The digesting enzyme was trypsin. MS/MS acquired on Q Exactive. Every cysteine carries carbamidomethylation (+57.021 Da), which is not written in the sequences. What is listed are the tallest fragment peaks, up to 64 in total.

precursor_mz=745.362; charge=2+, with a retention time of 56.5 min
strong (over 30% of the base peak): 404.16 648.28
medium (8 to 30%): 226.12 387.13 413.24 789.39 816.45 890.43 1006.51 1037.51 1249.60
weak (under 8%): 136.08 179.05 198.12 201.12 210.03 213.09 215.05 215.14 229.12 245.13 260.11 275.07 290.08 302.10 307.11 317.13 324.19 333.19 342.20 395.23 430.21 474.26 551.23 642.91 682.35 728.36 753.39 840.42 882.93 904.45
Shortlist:
- EVLAICGVPFPQC: 0.99
Molecular formula: C66H104N16O19S2 | Intensity explained: 60% | Backbone bonds with an ion: 8 of 12 | Measured neutral mass: 1488.709 Da | Stretches of unproven order: E1-V2, I5-V8
Assignments: 179.05: y(1)+; 198.12: int. PQ-CO; 201.12: a(2)+; 226.12: int. PQ; 229.12: b(2)+; 245.13: int. PF; 290.08: y(2)-NH3+; 307.11: y(2)+; 317.13: int. CGV; 324.19: b(3)-H2O+; 342.20: b(3)+; 387.13: y(3)-NH3+; 395.23: b(4)-H2O+; 404.16: y(3)+; 413.24: b(4)+; 430.21: int. ICGV; 551.23: y(4)+; 648.28: y(5)+